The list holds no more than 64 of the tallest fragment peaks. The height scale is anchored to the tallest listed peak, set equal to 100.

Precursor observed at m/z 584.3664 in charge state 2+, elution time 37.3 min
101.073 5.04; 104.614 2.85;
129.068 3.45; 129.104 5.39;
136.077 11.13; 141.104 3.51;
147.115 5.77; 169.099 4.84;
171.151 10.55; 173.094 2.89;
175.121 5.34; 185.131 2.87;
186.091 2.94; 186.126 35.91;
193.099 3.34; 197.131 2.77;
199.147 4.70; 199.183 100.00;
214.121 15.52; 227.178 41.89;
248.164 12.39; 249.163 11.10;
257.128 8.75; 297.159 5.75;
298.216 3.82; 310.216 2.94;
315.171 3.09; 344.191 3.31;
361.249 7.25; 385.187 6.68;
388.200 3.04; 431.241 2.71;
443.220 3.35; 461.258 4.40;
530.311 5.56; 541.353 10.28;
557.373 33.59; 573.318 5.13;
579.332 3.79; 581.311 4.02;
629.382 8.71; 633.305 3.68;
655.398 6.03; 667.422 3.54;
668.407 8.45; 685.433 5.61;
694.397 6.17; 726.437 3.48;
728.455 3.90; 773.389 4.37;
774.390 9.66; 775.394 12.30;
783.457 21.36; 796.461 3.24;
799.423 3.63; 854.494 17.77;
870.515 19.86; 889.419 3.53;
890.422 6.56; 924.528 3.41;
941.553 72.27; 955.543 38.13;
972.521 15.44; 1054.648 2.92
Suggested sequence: LIAGQQPVITK (99%)
Mods: none
Error: +13.6 ppm
Backbone bonds with an ion: 8 of 10
Protein match: Large ribosomal subunit protein uL5 (rplE, A0AB35G0G1)
Residues: 60-70
Taxon: Leuconostoc gelidum
Precursor neutral mass: 1166.718 Da
Residues whose order the peaks leave open: G4-Q5, P7-V8
Interpreted peaks:
a2: 199.183
y9: 941.553
b2: 227.178
y5: 557.373
y8: 870.515
y2: 248.164
internal QQ: 257.128
y6-NH3: 668.407
y3: 361.249
internal AGQQ: 385.187
y1: 147.115
y6: 685.433
y1-H2O: 129.104
Imm-Q: 101.073
b3: 298.216
y6-H2O: 667.422
internal AG: 129.068
y9-NH3: 924.528
y7-NH3: 796.461
internal PVI: 310.216
internal GQ: 186.091
y10: 1054.648
internal IA: 185.131
internal PV: 197.131
Looks chimeric with: NVTAGANPVGIR, 2+, precursor 584.83. Ions: y1 175.121, b2 214.121, b3 315.171, y5 541.353, y6 655.398, y7 726.437, y8 783.457, y9 854.494, y10 955.543

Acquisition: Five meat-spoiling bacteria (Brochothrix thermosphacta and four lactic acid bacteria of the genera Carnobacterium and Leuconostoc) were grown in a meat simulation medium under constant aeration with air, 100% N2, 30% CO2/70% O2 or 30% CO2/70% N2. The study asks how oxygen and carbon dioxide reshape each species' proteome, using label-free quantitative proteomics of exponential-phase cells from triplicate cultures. Recorded for this sample: material: bacterial cells; medium: meat simulation medium; time: exponential growth phase. For digestion, trypsin was used. The instrument in this experiment was Q Exactive HF-X; ions were fragmented by HCD.